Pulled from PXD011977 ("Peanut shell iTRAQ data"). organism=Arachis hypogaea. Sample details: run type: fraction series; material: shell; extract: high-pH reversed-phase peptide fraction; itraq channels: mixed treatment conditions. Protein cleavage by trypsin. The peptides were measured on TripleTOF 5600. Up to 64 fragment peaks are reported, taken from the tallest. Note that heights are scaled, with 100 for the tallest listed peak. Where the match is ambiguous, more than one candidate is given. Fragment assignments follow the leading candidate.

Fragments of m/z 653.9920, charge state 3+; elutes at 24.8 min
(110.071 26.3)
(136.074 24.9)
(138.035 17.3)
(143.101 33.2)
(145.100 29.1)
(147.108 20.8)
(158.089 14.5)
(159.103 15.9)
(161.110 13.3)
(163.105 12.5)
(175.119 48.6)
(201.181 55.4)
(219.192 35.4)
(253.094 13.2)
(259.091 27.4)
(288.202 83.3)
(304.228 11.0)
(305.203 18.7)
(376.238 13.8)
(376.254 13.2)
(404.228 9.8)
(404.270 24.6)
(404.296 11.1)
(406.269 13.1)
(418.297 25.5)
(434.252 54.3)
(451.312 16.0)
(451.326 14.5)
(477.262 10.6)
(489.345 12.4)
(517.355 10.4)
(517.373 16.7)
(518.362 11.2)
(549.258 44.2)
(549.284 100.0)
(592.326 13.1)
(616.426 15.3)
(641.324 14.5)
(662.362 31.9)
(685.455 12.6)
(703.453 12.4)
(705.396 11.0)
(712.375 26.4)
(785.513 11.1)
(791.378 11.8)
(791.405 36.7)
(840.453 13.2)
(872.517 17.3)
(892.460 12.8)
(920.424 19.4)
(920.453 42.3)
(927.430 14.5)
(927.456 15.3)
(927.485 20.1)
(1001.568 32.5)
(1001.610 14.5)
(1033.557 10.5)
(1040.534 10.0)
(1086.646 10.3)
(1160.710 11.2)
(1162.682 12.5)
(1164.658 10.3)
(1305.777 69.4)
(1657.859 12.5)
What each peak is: 175.119 y1 +R | 288.202 y2 +L | 641.324 y5 +THD | 712.375 y6 +A | 927.456 y8 +SQ | 1040.534 y9 +L | 434.252 b1 +[+304.2054]-E | 549.284 b2 +D | 662.362 b3 +L | 791.405 b4 +E | 920.453 b5 +E | 158.089 y1-NH3 | 110.071 imm H
Potential peptides: {"[+304.2054]-EDLEELSQATHDLR": "99%"}
PTMs: an iTRAQ 8-plex tag on the N-terminus
Molecular formula: C75[13C]7H134N23[15N]O31
Error: -15.8 ppm
Intensity explained: 35%
Measured neutral mass: 1958.954 Da
Order taken from the database: S7-Q8, T10-D12